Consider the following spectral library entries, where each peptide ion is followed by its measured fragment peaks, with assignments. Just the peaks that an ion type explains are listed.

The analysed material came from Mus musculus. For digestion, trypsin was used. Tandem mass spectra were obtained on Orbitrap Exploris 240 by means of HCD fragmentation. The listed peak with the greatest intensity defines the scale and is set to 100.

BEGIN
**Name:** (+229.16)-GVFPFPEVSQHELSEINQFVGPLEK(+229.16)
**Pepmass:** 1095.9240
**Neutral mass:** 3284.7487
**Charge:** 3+
         No.           MZ            I        label
           1       110.07           65       imm(H)
           2       120.08            6       imm(F)
           3       227.10           11      int(PE)
           4       230.17           27      tag ion
           5       239.11            4   int(HE-CO)
           6       243.11            5      int(NQ)
           7       267.11           10      int(HE)
           8       287.19            6           b1
           9       326.17            5     int(PEV)
          10       358.26           11           a2
          11       376.28           32           y1
          12       386.26           27           b2
          13       482.20            6    int(SQHE)
          14       505.31           16           y2
          15       533.33           54           b3
          16       618.40            4           y3
          17       630.38            9           b4
          18       715.45           36           y4
          19       727.88           19        b11++
          20       749.45           16           a5
          21       772.48          100           y5
          22       777.45           62           b5
          23       783.40            5    b12-H2O++
          24       783.90            5    b12-NH3++
          25       792.40           54        b12++
          26       848.95           22        b13++
          27       871.55           34           y6
          28       883.46           13    b14-H2O++
          29       883.96           17 b14-H2O++ isotope
          30       892.47            7        b14++
          31       892.96            9 b14++ isotope
          32       947.98           11    b15-H2O++
          33       948.48           17    b15-NH3++
          34       956.98           15        b15++
          35      1003.54           28           b7
          36      1018.61           20           y7
          37      1070.55            7        b17++
          38      1074.62            5           a8
          39      1102.61           20           b8
          40      1129.65            6       y8-NH3
          41      1134.58            5        b18++
          42      1146.67            4           y8
          43      1189.65           11           b9
          44      1260.71           21           y9
          45      1289.71            5          a10
          46      1299.69            6      b10-H2O
          47      1317.70           28          b10
          48      1373.80            6          y10
          49      1374.80            6  y10 isotope
          50      1589.88            7          y12
END
Match probability: 0.99

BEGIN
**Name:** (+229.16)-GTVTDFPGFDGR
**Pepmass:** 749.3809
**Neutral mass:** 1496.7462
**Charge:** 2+
         No.           MZ            I        label
           1       112.09            5   imm(R-NH3)
           2       120.08           17       imm(F)
           3       155.08            4      int(PG)
           4       158.09            7       y1-NH3
           5       175.12           11           y1
           6       215.11            7       y2-NH3
           7       230.17           16      tag ion
           8       232.14           93           y2
           9       259.20            2           a1
          10       287.19            7           b1
          11       302.15            5     int(FPG)
          12       330.14            4       y3-NH3
          13       347.17            4           y3
          14       360.24            5           a2
          15       388.24           14           b2
          16       417.18           13    int(DFPG)
          17       459.31            7           a3
          18       487.31           14           b3
          19       494.24            2           y4
          20       551.26            4           y5
          21       588.36            8           b4
          22       631.28           10       y6-NH3
          23       648.31           17           y6
          24       685.37            5       b5-H2O
          25       703.38          100           b5
          26       740.37            6 parent-H2O++
          27       777.37            5       y7-H2O
          28       778.35            5       y7-NH3
          29       795.38           74           y7
          30       822.46            8           a6
          31       832.44            2       b6-H2O
          32       850.45           26           b6
          33       910.40            4           y8
          34      1004.52            9           b8
          35      1011.45            6           y9
          36      1110.52            4          y10
          37      1123.60            2           a9
          38      1151.59            2           b9
          39      1211.57            4          y11
          40      1266.62           10          b10
END
Match probability: 0.99

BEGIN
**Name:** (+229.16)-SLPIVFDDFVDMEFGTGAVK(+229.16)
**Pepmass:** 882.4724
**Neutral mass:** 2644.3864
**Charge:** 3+
         No.           MZ            I        label
           1       120.08          100       imm(F)
           2       230.17           43      tag ion
           3       263.10            5      int(FD)
           4       362.17            8     int(VFD)
           5       376.28           46           y1
           6       378.13           22     int(FDD)
           7       430.29           19           b2
           8       475.34           21           y2
           9       477.20            9    int(VFDD)
          10       529.36            6       y3-NH3
          11       546.38           30           y3
          12       603.40           30           y4
          13       612.43            6           a4
          14       640.42           41           b4
          15       704.45           13           y5
          16       739.49           64           b5
          17       761.47           28           y6
          18       886.56           10           b6
          19       908.54           13           y7
          20      1001.59           12           b7
          21      1037.58            6           y8
          22      1116.61           38           b8
          23      1263.68            7           b9
          24      1477.78            8          b11
END
Match probability: 0.99